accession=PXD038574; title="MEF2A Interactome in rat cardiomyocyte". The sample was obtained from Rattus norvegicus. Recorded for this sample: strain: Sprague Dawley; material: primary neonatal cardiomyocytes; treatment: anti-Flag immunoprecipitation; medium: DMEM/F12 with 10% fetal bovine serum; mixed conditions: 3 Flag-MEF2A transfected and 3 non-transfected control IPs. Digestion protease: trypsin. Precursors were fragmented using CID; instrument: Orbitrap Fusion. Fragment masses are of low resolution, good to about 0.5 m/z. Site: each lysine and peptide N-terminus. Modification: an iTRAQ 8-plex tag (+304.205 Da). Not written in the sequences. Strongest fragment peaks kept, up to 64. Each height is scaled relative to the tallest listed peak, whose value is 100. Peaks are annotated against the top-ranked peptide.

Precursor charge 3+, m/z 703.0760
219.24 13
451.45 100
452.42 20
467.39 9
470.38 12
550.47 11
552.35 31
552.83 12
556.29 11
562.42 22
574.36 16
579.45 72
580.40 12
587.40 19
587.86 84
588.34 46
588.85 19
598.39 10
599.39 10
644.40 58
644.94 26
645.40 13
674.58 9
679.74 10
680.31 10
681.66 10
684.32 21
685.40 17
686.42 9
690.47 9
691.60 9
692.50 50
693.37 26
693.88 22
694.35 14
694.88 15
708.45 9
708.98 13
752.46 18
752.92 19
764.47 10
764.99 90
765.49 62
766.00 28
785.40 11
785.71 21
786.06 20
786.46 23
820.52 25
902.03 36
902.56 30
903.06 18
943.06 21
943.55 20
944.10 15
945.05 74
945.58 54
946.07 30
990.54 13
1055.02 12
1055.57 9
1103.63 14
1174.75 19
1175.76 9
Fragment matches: {"451.45": "y1", "579.45": "y2", "692.50": "y3", "820.52": "y4", "467.39": "y5^2", "990.54": "b6", "1103.63": "b7", "552.35": "b7^2", "1174.75": "b8", "587.86": "b8^2", "644.40": "b9^2", "708.45": "b10^2", "764.99": "b11^2", "562.42": "y2-NH3", "674.58": "y3-H2O", "902.56": "b5-NH3", "452.42": "y1 13C", "580.40": "y2 13C", "693.37": "y3 13C", "1175.76": "b8 13C"}
Best hit: IEDEQALALQLQK
Estimated confidence: 0.99
Other possibilities: none close
Modifications: only the fixed ones
Mass error: -4.0 ppm
Bonds covered: 7 of 12
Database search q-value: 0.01